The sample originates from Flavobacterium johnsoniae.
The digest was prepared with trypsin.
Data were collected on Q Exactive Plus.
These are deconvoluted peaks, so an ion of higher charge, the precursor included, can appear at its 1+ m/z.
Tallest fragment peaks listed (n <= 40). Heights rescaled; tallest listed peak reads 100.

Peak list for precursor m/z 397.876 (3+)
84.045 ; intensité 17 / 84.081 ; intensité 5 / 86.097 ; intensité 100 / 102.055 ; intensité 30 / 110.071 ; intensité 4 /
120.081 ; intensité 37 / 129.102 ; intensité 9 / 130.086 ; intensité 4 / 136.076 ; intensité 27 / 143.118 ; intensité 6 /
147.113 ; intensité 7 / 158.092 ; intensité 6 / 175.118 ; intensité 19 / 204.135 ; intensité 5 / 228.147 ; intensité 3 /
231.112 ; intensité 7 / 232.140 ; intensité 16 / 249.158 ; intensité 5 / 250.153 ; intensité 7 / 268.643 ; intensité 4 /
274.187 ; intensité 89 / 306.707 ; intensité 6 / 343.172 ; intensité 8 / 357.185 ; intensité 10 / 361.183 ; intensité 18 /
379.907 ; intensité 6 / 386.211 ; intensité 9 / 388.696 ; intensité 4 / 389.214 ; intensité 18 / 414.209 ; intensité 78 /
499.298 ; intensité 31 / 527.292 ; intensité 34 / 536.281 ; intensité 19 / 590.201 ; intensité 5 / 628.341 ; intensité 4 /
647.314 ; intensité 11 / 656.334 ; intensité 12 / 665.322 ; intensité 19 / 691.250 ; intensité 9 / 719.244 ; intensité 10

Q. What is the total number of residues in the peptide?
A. 10 amino acid residues.

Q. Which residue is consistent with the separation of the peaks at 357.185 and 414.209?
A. The gap equals 57.024 and corresponds to glycine (G), which has a residue mass of 57.021.

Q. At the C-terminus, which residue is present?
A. R, arginine.

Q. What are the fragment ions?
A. 84.05: Imm-E-18; 86.10: Imm-L/I; 102.06: Imm-E; 120.08: Imm-F; 158.09: y(1)-17; 175.12: y(1); 228.15: b(2); 268.64: y(4)(2+); 274.19: y(2); 357.19: b(3); 386.21: a(4); 389.21: y(3); 414.21: b(4); 499.30: a(5); 527.29: b(5); 536.28: y(4); 628.34: a(6); 647.31: y(5)-18; 656.33: b(6); 665.32: y(5)

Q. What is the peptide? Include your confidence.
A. RAEGIEFDVR
Est. probability: 0.99
Other contenders: none

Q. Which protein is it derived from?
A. Iron complex outermembrane recepter protein (SAMN05444388_104265, A0A1M5MQV2), residues 654 to 663.

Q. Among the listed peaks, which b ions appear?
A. b2, b3, b4, b5 and b6.

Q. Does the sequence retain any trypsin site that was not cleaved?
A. Number missed: 1, directly after R1.

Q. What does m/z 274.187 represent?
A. The peak at m/z 274.187 comes from y(2), that is, the last 2 residues (VR), charge 1+.